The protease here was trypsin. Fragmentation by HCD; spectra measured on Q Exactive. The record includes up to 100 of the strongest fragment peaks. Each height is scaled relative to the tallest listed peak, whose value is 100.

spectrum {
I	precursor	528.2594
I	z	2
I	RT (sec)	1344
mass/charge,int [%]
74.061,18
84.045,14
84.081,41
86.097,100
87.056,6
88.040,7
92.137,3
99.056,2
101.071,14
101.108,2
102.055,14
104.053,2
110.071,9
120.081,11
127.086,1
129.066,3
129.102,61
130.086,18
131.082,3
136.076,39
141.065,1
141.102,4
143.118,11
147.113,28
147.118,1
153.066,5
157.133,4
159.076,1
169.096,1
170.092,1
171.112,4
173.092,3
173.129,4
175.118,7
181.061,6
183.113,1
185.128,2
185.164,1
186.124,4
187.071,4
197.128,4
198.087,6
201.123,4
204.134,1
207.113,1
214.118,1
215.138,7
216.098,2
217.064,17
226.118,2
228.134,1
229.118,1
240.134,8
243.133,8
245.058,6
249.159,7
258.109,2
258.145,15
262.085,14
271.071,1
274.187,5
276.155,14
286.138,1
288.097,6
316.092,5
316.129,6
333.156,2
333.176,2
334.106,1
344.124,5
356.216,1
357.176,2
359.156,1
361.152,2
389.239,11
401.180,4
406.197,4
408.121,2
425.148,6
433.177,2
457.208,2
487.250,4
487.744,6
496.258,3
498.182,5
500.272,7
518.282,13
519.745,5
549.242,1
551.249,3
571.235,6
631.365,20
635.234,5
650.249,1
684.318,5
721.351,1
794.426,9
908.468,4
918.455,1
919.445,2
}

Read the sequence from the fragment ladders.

The precursor ion at m/z 528.2594 carries charge 2+, so its neutral mass is 1054.504 Da.

From the C-terminus, the y series, with water plus one proton (19.018) as its origin:
y1 147.113: +128.095 = K
y2 276.155: +129.042 = E
y3 389.239: +113.084 = L/I
y4 518.282: +129.043 = E
y5 631.365: +113.083 = L/I
y6 794.426: +163.061 = Y
y7 908.468: +114.042 = N
What is left from the last y ion to MH+: 147.04 = M(+15.99)

In the b series, reading runs from the N-terminus and begins at a proton (1.007):
b2 262.085: +261.078 = a gap consistent with C(+57.02) + T, or M(+15.99) + N
b3 425.148: +163.063 = Y

Peptide matched to the spectrum: M[+15.9949]NYLEIEK, computed mass 1054.500 Da. Telling L from I takes more than these masses.

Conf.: 99%
Peak assignments: 86.097 (L/I immonium), 129.102 (y1-H2O+), 84.081 (K-NH3 immonium), 136.076 (Y immonium), 147.113 (y1+), 631.365 (y5+), 130.086 (y1-NH3+), 258.145 (y2-H2O+), 276.155 (y2+), 262.085 (b2+), 84.045 (E-H2O immonium), 102.055 (E immonium), 518.282 (y4+), 389.239 (y3+), 794.426 (y6+), 243.133 (internal LE), 215.138 (internal LE-CO), 500.272 (y4-H2O+), 198.087 (b2-CH4SO+), 425.148 (b3+), 245.058 (b2-NH3+), 87.056 (N immonium), 519.745 (p-NH3++), 406.197 (internal YLE), 908.468 (y7+), 496.258 (p-CH4SO++), 361.152 (b3-CH4SO+), 101.108 (K immonium), 408.121 (b3-NH3+), 104.053 (M immonium), 356.216 (internal LEI), 650.249 (b5-NH3+)